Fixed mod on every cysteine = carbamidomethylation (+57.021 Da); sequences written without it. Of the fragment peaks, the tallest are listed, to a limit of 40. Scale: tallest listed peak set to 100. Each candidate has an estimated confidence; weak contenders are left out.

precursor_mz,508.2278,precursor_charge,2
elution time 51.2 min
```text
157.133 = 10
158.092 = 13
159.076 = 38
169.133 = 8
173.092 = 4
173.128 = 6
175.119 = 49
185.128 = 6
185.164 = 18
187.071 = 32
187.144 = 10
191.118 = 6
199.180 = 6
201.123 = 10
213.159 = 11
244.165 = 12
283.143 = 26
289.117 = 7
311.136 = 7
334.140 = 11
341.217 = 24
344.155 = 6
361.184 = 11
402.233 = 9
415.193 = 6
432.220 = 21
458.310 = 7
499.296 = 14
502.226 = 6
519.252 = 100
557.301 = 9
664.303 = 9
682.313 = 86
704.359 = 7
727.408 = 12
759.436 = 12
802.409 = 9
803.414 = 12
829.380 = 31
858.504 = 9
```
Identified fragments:
y1-NH3	158.092
a2	159.076
y1	175.119
b2	187.071
internal FY-CO	283.143
internal FY	311.136
b3	334.140
y3-NH3	344.155
y3	361.184
y7²⁺	415.193
y4	432.220
y5-NH3	502.226
y5	519.252
y6-H2O	664.303
y6	682.313
y7	829.380
Best candidate: DAFYSAGER
Confidence: confident, 99%
Mods: none | Formula: C44H62N12O16 | Mass error: +0.4 ppm | Precursor neutral mass: 1014.441 Da | Residues the ladder does not order: D1-A2, G7-E8

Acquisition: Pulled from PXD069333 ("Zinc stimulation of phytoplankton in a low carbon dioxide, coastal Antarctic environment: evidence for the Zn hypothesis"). Shipboard incubation experiments with natural coastal Antarctic phytoplankton communities tested whether zinc, iron and vitamin B12 limit growth. Seawater was amended with iron, zinc, B12, combinations, or the iron chelator desferrioxamine B, and the biomass was analysed by metaproteomics to detect zinc and iron stress proteins. Proteins were digested with trypsin. Note that the instrument was Orbitrap Fusion.